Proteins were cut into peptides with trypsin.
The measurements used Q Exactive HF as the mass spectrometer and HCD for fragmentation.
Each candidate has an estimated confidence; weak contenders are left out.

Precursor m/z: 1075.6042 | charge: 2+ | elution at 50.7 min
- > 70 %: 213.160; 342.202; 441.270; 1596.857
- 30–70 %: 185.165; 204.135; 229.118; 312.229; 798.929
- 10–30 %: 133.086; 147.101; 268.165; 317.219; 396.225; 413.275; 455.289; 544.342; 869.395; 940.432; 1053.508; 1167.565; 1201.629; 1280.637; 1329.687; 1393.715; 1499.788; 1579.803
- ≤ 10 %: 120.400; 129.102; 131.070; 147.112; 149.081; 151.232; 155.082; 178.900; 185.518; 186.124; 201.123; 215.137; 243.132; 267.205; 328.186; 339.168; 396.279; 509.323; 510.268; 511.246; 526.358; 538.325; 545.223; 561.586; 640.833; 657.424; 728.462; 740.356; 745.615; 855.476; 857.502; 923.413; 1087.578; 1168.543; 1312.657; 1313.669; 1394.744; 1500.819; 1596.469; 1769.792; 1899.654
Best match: VIVELPGLQNTEEAINLIGK 99%
Precursor error: -2.6 ppm
Peak assignments: 129.102 = y1-H2O; 147.112 = y1; 155.082 = PG internal; 185.165 = a2; 186.124 = y2-H2O; 201.123 = VE-CO internal; 204.135 = y2; 213.160 = b2; 215.137 = EL-CO internal; 229.118 = VE internal; 243.132 = EL internal; 268.165 = LPG internal; 312.229 = b3; 317.219 = y3; 342.202 = IVE internal; 396.225 = PGLQ internal; 413.275 = y4-NH3; 441.270 = b4; 510.268 = PGLQN internal; 544.342 = y5; 657.424 = y6; 728.462 = y7; 798.929 = y15 2+; 855.476 = y16 2+; 857.502 = y8; 1087.578 = y10; 1201.629 = y11; 1312.657 = y12-NH3; 1313.669 = y12-NH3 M+1; 1329.687 = y12; 1499.788 = y14; 1579.803 = y15-NH3; 1596.857 = y15